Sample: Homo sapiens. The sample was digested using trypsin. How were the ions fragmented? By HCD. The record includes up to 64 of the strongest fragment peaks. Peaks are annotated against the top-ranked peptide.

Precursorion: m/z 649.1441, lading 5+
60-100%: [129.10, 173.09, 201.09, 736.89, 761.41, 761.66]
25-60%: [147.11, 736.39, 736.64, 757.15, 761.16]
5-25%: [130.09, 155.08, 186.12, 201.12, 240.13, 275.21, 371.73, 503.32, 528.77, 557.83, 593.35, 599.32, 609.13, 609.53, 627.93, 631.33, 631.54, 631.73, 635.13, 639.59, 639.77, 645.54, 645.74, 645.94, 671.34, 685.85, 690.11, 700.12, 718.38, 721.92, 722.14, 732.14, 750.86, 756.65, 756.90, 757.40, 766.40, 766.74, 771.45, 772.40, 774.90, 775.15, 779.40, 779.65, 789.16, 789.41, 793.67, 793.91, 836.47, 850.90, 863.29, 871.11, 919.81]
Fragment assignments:
  129.10 y1-H2O
  130.09 y1-NH3
  147.11 y1
  173.09 a2
  201.09 b2
  275.21 y2
  371.73 y6-H2O(2+)
  503.32 y4
  528.77 b10(2+)
  557.83 y9(2+)
  593.35 y10(2+)
  609.13 y26(5+)
  645.54 precursor-H2O(5+)
  645.74 precursor-NH3(5+)
  645.94 precursor-NH3(5+) iso1
  671.34 b7
  721.92 y12(2+)
  771.45 y13(2+)
  772.40 y19(3+)
  850.90 b15(2+)
  919.81 y23(3+)
Putative peptide: AEVGKGEQKEEEEKEVKEAPKEEKVEKK
ID confidence: fairly confident
Other contenders: none
PTMs: none
Molecular formula: C138H233N37O52
Error: +3.6 ppm
Explained intensity: 37%
Cleavages seen: 12 of 27
From protein: Neurofilament medium polypeptide (NEFM, P07197)
Location: 694-721
Species: Homo sapiens
Measured neutral mass: 3240.684 Da
Order taken from the database: A1-E2, V3-K5, G6-E7, Q8-K9, E11-E15, K17-E18, P20-K24, V25-E26